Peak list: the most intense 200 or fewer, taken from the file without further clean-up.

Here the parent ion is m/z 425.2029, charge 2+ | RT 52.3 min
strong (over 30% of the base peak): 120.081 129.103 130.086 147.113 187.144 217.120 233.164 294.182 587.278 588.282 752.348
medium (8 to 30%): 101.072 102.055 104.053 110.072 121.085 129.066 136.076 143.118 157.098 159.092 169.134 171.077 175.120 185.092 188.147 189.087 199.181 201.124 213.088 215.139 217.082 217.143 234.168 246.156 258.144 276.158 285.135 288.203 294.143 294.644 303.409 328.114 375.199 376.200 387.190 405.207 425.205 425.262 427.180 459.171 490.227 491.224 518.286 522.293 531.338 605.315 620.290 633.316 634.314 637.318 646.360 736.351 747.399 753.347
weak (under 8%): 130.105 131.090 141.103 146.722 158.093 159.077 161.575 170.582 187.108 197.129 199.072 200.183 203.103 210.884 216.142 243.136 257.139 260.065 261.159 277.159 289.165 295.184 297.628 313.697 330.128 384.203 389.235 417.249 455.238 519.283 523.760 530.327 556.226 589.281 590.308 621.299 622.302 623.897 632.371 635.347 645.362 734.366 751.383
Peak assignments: 147.113 = y1 +K, 294.182 = y2 +F, 522.293 = y4 +VE, 637.318 = y5 +D, 752.348 = y6 +D, 213.088 = b2 +PD, 328.114 = b3 +D, 427.180 = b4 +V, 556.226 = b5 +E, 129.103 = y1-18, 130.086 = y1-17, 620.290 = y5-17, 185.092 = a2, 425.205 = parent^2, 330.128 = internal DDV, 459.171 = internal DDVE, 102.055 = E immonium, 120.081 = F immonium, 121.085 = F immonium 13C, 130.105 = y1-18 13C, 131.090 = y1-17 13C, 295.184 = y2 13C, 621.299 = y5-17 13C, 753.347 = y6 13C
Putative IDs:
  PDDVEFK (high)
Elemental formula: C38H56N8O14; Theoretical neutral mass: 848.3916 Da; Precursor mass error: -0.4 ppm; Intensity explained: 34%; Peptide ends: one end was not made by the enzyme

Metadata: The sample is from Homo sapiens. The sample: material: brain tissue; clinical group: idiopathic Parkinson's disease. Proteolysis was carried out with trypsin. The spectra come from Q Exactive HF, and fragmentation was by HCD.